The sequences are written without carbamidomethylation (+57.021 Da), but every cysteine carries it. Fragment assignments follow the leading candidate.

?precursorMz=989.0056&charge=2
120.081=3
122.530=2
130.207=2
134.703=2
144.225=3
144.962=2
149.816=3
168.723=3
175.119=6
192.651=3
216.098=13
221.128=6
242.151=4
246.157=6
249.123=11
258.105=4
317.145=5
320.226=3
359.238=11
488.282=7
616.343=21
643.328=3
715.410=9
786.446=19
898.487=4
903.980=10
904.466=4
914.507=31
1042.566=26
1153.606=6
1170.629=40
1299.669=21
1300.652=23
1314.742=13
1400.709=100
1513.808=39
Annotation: 175.119 is y1 | 246.157 is y2 | 359.238 is y3 | 488.282 is y4 | 616.343 is y5 | 715.410 is y6 | 786.446 is y7 | 914.507 is y8 | 1042.566 is y9 | 1170.629 is y10 | 1299.669 is y11 | 1400.709 is y12 | 1513.808 is y13 | 249.123 is b2 | 1153.606 is y10-NH3 | 221.128 is a2 | 216.098 is internal SQ | 242.151 is internal QL | 317.145 is internal TSQ | 120.081 is imm F
Putative peptide: FTSQLTEQQQAVQELAR
P(correct): 99%
Alternative assignments: n/a
Modifications: none; Precursor mass error: +0.2 ppm; Bond coverage: 14 of 16; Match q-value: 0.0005; Protein: Short-chain specific acyl-CoA dehydrogenase, mitochondrial (LOC113494744, A0A7E5VL30); Neutral mass: 1975.997 Da

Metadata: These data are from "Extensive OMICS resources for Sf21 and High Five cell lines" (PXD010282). The study's record names Spodoptera frugiperda and Trichoplusia ni. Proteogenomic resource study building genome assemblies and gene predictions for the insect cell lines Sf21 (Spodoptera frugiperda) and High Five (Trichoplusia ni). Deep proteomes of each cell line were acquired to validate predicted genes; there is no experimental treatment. The sample: strain: High Five; material: cells; extract: tryptic peptides, high pH reversed-phase prefractionated; method: MaxQuant Andromeda peak list, HCD FTMS. Cleaved with trypsin. Note that fragments of known charge are reported as if singly charged.